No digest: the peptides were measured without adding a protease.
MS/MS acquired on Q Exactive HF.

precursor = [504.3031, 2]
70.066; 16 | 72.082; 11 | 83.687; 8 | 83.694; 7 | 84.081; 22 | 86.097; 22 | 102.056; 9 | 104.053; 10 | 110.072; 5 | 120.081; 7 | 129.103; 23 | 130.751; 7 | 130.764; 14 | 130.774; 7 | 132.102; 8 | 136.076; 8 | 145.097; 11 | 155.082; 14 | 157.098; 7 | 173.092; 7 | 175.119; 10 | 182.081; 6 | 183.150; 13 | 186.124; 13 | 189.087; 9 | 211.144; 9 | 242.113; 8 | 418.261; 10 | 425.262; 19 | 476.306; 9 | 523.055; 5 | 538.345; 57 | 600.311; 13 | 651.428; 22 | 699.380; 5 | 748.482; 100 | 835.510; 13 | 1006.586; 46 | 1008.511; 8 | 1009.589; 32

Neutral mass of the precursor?
(m/z − 1.00728) × 2 = 1006.592 Da.

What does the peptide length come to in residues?
9 residues long.

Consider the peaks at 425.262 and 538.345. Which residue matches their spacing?
The observed gap, 113.083, agrees with the residue mass of leucine or isoleucine (L/I), 113.084.

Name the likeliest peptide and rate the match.
ATSPIIIHR (99%)

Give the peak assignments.
70.066 [imm P] | 86.097 [imm L/I] | 110.072 [imm H] | 145.097 [a2+] | 155.082 [b2-H2O+] | 173.092 [b2+] | 175.119 [y1+] | 183.150 [internal PI-CO] | 189.087 [internal TS] | 211.144 [internal PI] | 242.113 [b3-H2O+] | 418.261 [y7++] | 425.262 [y3+] | 538.345 [y4+] | 651.428 [y5+] | 748.482 [y6+] | 835.510 [y7+]

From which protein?
Origin recognition complex subunit 3 (ORC3, Q9UBD5), residues 253 to 261.

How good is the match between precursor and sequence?
m/z calculated: 504.3035. Resulting error: -0.7 ppm.

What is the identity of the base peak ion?
m/z 748.482: y6+, the last 6 residues (PIIIHR), charge 1+.